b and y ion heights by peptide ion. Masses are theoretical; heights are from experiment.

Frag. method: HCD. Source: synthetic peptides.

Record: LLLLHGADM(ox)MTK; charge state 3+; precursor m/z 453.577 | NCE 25
mass=147.113; intensity=4; id=y1
mass=227.175; intensity=26; id=b2
mass=248.160; intensity=1; id=y2
mass=340.259; intensity=2; id=b3
mass=453.694; intensity=70; id=y8^2
mass=510.236; intensity=21; id=y9^2
mass=526.236; intensity=4; id=y4
mass=566.778; intensity=100; id=y10^2
mass=623.320; intensity=62; id=y11^2
mass=641.263; intensity=3; id=y5
mass=712.300; intensity=2; id=y6
mass=769.322; intensity=23; id=y7
mass=906.381; intensity=7; id=y8
mass=1019.465; intensity=1; id=y9

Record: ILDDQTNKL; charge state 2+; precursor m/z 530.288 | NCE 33
mass=132.102; intensity=5; id=y1
mass=227.175; intensity=25; id=b2
mass=260.197; intensity=11; id=y2
mass=342.202; intensity=3; id=b3
mass=374.240; intensity=11; id=y3
mass=475.287; intensity=13; id=y4
mass=603.346; intensity=10; id=y5
mass=718.373; intensity=22; id=y6
mass=833.400; intensity=100; id=y7
mass=928.473; intensity=4; id=b8
mass=946.484; intensity=54; id=y8

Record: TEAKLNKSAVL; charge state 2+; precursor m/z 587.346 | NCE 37
mass=132.102; intensity=28; id=y1
mass=231.098; intensity=100; id=b2
mass=231.170; intensity=30; id=y2
mass=302.135; intensity=14; id=b3
mass=436.745; intensity=6; id=b8^2
mass=472.264; intensity=19; id=b9^2
mass=517.334; intensity=7; id=y5
mass=543.314; intensity=19; id=b5
mass=631.377; intensity=11; id=y6
mass=657.357; intensity=13; id=b6
mass=744.461; intensity=18; id=y7
mass=785.452; intensity=9; id=b7

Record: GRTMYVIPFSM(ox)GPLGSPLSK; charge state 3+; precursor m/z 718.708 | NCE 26
mass=147.113; intensity=3; id=y1
mass=234.145; intensity=5; id=y2
mass=354.679; intensity=5; id=b6^2
mass=399.740; intensity=10; id=y8^2
mass=411.221; intensity=4; id=b7^2
mass=428.250; intensity=5; id=y9^2
mass=444.282; intensity=11; id=y4
mass=459.747; intensity=7; id=b8^2
mass=501.768; intensity=4; id=y10^2
mass=531.314; intensity=4; id=y5
mass=545.284; intensity=9; id=y11^2
mass=576.797; intensity=1; id=b10^2
mass=588.335; intensity=16; id=y6
mass=609.281; intensity=5; id=b5
mass=650.315; intensity=3; id=b11^2
mass=667.345; intensity=86; id=y13^2
mass=701.419; intensity=1; id=y7
mass=708.350; intensity=40; id=b6
mass=723.887; intensity=7; id=y14^2
mass=727.352; intensity=1; id=b13^2
mass=798.472; intensity=17; id=y8
mass=821.434; intensity=100; id=b7
mass=855.493; intensity=31; id=y9
mass=855.921; intensity=1; id=b16^2
mass=1002.529; intensity=7; id=y10
mass=1004.505; intensity=7; id=b19^2
mass=1065.555; intensity=10; id=b9
mass=1089.561; intensity=14; id=y11
mass=1152.587; intensity=3; id=b10
mass=1236.629; intensity=4; id=y12
mass=1299.622; intensity=4; id=b11
mass=1333.682; intensity=19; id=y13
mass=1356.644; intensity=3; id=b12

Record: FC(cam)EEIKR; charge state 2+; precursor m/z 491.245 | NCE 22
mass=175.119; intensity=17; id=y1
mass=303.214; intensity=10; id=y2
mass=308.106; intensity=53; id=b2
mass=337.695; intensity=2; id=y5^2
mass=416.298; intensity=12; id=y3
mass=417.711; intensity=67; id=y6^2
mass=437.149; intensity=11; id=b3
mass=545.341; intensity=25; id=y4
mass=566.192; intensity=11; id=b4
mass=674.383; intensity=100; id=y5
mass=679.276; intensity=7; id=b5
mass=807.371; intensity=2; id=b6
mass=834.414; intensity=19; id=y6

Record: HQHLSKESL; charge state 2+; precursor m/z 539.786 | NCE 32
mass=110.071; intensity=100; id=imm(H)
mass=132.102; intensity=22; id=y1
mass=219.134; intensity=41; id=y2
mass=266.125; intensity=98; id=b2
mass=366.201; intensity=37; id=b6^2
mass=403.184; intensity=14; id=b3
mass=430.722; intensity=62; id=b7^2
mass=474.238; intensity=45; id=b8^2
mass=516.268; intensity=20; id=b4
mass=563.304; intensity=40; id=y5
mass=603.300; intensity=22; id=b5
mass=676.388; intensity=19; id=y6
mass=813.446; intensity=80; id=y7
mass=941.505; intensity=12; id=y8

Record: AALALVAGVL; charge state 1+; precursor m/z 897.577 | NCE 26
mass=327.203; intensity=49; id=b4
mass=440.287; intensity=94; id=b5
mass=539.355; intensity=92; id=b6
mass=610.392; intensity=64; id=b7
mass=667.414; intensity=96; id=b8
mass=766.482; intensity=100; id=b9

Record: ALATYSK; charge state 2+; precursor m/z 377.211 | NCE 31
mass=147.113; intensity=52; id=y1
mass=185.128; intensity=43; id=b2
mass=234.145; intensity=98; id=y2
mass=397.208; intensity=60; id=y3
mass=498.256; intensity=32; id=y4
mass=569.293; intensity=100; id=y5
mass=682.377; intensity=11; id=y6

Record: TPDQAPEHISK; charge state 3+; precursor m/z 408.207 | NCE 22
mass=147.113; intensity=7; id=y1
mass=199.108; intensity=21; id=b2
mass=234.145; intensity=10; id=y2
mass=242.648; intensity=11; id=y4^2
mass=314.135; intensity=5; id=b3
mass=347.229; intensity=10; id=y3
mass=355.695; intensity=23; id=y6^2
mass=391.214; intensity=17; id=y7^2
mass=438.696; intensity=14; id=b8^2
mass=442.193; intensity=11; id=b4
mass=455.243; intensity=11; id=y8^2
mass=484.288; intensity=11; id=y4
mass=495.238; intensity=9; id=b9^2
mass=512.757; intensity=60; id=y9^2
mass=538.754; intensity=7; id=b10^2
mass=561.283; intensity=100; id=y10^2
mass=613.330; intensity=6; id=y5
mass=710.383; intensity=33; id=y6
mass=739.326; intensity=5; id=b7
mass=781.420; intensity=10; id=y7
mass=876.385; intensity=1; id=b8

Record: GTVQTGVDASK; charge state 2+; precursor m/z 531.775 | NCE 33
mass=147.113; intensity=6; id=y1
mass=159.076; intensity=15; id=b2
mass=234.145; intensity=13; id=y2
mass=258.145; intensity=4; id=b3
mass=288.653; intensity=1; id=y6^2
mass=305.182; intensity=18; id=y3
mass=339.177; intensity=1; id=y7^2
mass=386.203; intensity=4; id=b4
mass=403.206; intensity=6; id=y8^2
mass=420.209; intensity=23; id=y4
mass=452.740; intensity=6; id=y9^2
mass=487.251; intensity=3; id=b5
mass=519.277; intensity=6; id=y5
mass=544.273; intensity=1; id=b6
mass=576.299; intensity=52; id=y6
mass=643.341; intensity=1; id=b7
mass=677.346; intensity=100; id=y7
mass=758.368; intensity=1; id=b8
mass=805.405; intensity=42; id=y8
mass=904.473; intensity=16; id=y9

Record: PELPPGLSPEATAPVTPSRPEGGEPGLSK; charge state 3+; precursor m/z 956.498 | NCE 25
mass=147.113; intensity=5; id=y1
mass=227.103; intensity=64; id=b2
mass=234.145; intensity=14; id=y2
mass=340.187; intensity=64; id=b3
mass=437.239; intensity=11; id=b4
mass=501.303; intensity=26; id=y5
mass=704.398; intensity=23; id=b7
mass=791.430; intensity=17; id=b8
mass=804.423; intensity=14; id=y16^2
mass=1039.032; intensity=34; id=y21^2
mass=1082.548; intensity=46; id=y22^2
mass=1167.600; intensity=10; id=y24^2
mass=1216.127; intensity=60; id=y25^2
mass=1264.653; intensity=100; id=y26^2
mass=1310.670; intensity=8; id=y13
mass=1321.195; intensity=14; id=y27^2

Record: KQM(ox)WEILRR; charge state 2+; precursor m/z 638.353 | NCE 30
mass=175.119; intensity=100; id=y1
mass=257.161; intensity=6; id=b2
mass=331.220; intensity=5; id=y2
mass=444.304; intensity=5; id=y3
mass=557.388; intensity=13; id=y4
mass=574.306; intensity=9; id=y8^2
mass=872.510; intensity=8; id=y6
mass=1101.587; intensity=12; id=b8

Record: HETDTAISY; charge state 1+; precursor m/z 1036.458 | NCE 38
mass=267.109; intensity=100; id=b2
mass=269.113; intensity=4; id=y2
mass=368.156; intensity=10; id=b3
mass=483.183; intensity=20; id=b4
mass=584.231; intensity=9; id=b5
mass=655.268; intensity=16; id=b6
mass=768.352; intensity=2; id=b7
mass=855.384; intensity=1; id=b8

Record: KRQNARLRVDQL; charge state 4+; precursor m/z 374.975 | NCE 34
mass=132.102; intensity=4; id=y1
mass=143.105; intensity=1; id=b2^2
mass=260.160; intensity=1; id=y2
mass=285.203; intensity=1; id=b2
mass=341.881; intensity=3; id=b8^3
mass=362.212; intensity=1; id=y9^3
mass=372.224; intensity=1; id=y6^2
mass=374.904; intensity=2; id=b9^3
mass=377.725; intensity=1; id=b6^2
mass=413.246; intensity=100; id=b10^3
mass=434.267; intensity=1; id=b7^2
mass=455.932; intensity=15; id=b11^3
mass=456.932; intensity=2; id=y11^3
mass=512.318; intensity=1; id=b8^2
mass=527.305; intensity=1; id=b4
mass=561.852; intensity=1; id=b9^2
mass=598.342; intensity=1; id=b5
mass=619.365; intensity=1; id=b10^2